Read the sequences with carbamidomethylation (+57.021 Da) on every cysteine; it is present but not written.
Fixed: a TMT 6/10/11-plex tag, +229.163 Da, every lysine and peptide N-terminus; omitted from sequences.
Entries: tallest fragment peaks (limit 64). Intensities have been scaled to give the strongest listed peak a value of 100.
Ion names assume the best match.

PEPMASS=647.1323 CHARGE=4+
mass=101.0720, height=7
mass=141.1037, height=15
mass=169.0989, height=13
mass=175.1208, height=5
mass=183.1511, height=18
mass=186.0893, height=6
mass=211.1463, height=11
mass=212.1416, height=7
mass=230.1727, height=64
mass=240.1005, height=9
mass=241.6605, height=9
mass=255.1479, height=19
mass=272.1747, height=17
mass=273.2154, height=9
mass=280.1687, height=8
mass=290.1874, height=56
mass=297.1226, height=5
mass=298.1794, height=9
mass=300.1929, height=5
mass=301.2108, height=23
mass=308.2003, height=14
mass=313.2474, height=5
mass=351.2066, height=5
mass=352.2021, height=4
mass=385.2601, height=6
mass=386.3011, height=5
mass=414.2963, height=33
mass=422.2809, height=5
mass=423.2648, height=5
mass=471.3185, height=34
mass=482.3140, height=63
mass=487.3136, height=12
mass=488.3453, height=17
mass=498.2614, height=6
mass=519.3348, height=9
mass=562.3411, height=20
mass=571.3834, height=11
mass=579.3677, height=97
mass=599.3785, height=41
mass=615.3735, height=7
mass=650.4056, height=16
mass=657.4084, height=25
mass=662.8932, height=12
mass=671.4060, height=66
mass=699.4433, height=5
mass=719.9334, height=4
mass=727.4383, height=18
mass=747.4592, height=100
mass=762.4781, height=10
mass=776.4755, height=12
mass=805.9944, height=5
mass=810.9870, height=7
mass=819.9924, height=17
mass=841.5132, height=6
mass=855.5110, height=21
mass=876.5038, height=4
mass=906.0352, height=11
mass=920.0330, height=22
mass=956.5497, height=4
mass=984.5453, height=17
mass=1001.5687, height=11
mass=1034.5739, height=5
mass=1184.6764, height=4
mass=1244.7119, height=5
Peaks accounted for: 747.4592 [y7] | 579.3677 [y5] | 671.4060 [b8(2+)] | 230.1727 [intact tag] | 482.3140 [y4] | 290.1874 [y5(2+)] | 599.3785 [b4] | 471.3185 [b3] | 414.2963 [b2] | 301.2108 [b1] | 920.0330 [b13(2+)] | 855.5110 [b12(2+)] | 562.3411 [y5-17] | 255.1479 [y2-17] | 183.1511 [PL-28 internal] | 727.4383 [b5] | 819.9924 [b11(2+)] | 272.1747 [y2] | 984.5453 [b7] | 650.4056 [y6] | 141.1037 [PA-28 internal] | 308.2003 [PPL internal] | 169.0989 [PA internal] | 776.4755 [b10(2+)] | 662.8932 [b8-17(2+)] | 487.3136 [EK internal] | 211.1463 [PL internal] | 571.3834 [a4] | 273.2154 [a1] | 241.6605 [y4(2+)] | 298.1794 [PLS internal] | 280.1687 [PLS-18 internal] | 810.9870 [b11-18(2+)] | 101.0720 [imm. Q] | 615.3735 [QEK internal] | 498.2614 [PLSAE internal] | 186.0893 [GQ internal] | 385.2601 [y3] | 175.1208 [y1] | 386.3011 [a2] | 1034.5739 [y10] | 1244.7119 [y12] | 699.4433 [a5] | 876.5038 [y8] | 719.9334 [b9(2+)] | 956.5497 [a7]
Best hit: ALGQQQEKPLSAEPAPPLPR
Estimated probability: 99%
Share of listed intensity explained: 87%; Bonds covered: 18 of 19; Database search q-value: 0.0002; Protein: Transcriptional regulator, XRE family (Dhaf_3128, B8G090); Residues: 74-93; Order taken from the database: Q6-E7

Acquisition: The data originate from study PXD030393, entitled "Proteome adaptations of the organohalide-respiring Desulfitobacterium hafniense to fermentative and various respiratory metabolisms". The sample was taken from Desulfitobacterium hafniense DCB-2. Experimental condition: strain: DCB-2; material: cells; extract: OFF-Gel peptide fraction; fraction: 07. Peptides were generated by digestion with trypsin. Run on Orbitrap Fusion Lumos, fragmented with HCD.